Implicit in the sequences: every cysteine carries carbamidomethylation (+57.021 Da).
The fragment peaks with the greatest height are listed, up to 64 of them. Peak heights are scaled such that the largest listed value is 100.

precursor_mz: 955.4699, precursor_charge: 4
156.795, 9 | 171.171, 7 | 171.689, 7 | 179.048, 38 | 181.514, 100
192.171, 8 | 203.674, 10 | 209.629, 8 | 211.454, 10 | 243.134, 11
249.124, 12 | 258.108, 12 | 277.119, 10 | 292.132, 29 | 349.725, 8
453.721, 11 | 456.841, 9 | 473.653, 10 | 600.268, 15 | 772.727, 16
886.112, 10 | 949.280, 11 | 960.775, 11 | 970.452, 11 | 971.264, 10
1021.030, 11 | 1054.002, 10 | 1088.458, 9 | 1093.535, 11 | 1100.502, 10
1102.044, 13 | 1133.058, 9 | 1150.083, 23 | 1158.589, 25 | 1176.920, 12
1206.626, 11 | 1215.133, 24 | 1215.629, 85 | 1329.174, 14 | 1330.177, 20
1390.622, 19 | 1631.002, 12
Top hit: EFLSQCLAPKPEARPTFTEIIPMLEELEQELC (toss-up)
Assigned peaks: 179.05: y1 | 249.12: a2 | 277.12: b2 | 292.13: y2 | 600.27: int(PMLEE) | 772.73: b20^3 | 1093.54: b19-NH3^2 | 1102.04: b19^2 | 1150.08: b20-NH3^2 | 1158.59: b20^2 | 1206.63: b21-NH3^2 | 1215.13: b21^2 | 1329.17: b23^2 | 1390.62: y11

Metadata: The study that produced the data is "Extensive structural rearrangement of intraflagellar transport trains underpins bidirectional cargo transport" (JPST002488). In terms of species, the sample is from Chlamydomonas reinhardtii. Deciliated cilia cross-linked in situ with 1 mM DSSO, acetone precipitated, reduced, alkylated, digested with trypsin/LysC, C18 desalted, fractionated by Superdex 30 size exclusion chromatography; Orbitrap Eclipse LC-MS with FAIMS at several compensation voltages. Conditions of this sample: strain: CC-4422 (dhc1b-3, mt+); genotype: dhc1b-3 temperature-sensitive dynein-2 heavy chain mutant; material: cilia; treatment: 34 °C for 10 hours, in situ DSSO cross-linking; medium: Tris-acetate-phosphate (TAP); extract: DSSO cross-linked peptides, size exclusion chromatography fraction; fraction: SEC B2. The enzyme used for digestion was trypsin. Which instrument? Orbitrap Eclipse.